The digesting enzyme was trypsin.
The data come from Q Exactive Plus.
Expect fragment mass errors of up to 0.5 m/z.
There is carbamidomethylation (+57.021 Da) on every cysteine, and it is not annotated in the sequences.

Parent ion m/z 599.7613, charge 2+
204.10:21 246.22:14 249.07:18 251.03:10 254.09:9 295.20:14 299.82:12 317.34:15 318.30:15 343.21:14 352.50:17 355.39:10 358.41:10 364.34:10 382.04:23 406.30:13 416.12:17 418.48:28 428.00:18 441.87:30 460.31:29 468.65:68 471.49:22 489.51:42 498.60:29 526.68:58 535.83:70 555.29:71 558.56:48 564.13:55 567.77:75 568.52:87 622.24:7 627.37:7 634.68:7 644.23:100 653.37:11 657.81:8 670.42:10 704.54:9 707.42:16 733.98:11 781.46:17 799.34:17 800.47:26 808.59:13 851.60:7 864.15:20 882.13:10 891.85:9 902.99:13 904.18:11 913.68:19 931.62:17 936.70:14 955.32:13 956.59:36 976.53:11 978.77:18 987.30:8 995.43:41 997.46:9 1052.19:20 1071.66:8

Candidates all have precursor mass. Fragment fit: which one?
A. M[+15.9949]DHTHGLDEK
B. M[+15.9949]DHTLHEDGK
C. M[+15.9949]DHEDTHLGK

C
The counts of b and y ions that match are 6 for A, 8 for B and 14 for C.

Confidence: 0.99
Annotation:
204.10	y2
317.34	y3
382.04	b3-H2O
468.65	y8^2+
526.68	y9^2+ or b9^2+
555.29	y5
644.23	b5
670.42	y6
799.34	y7
882.13	b7
995.43	b8
1052.19	b9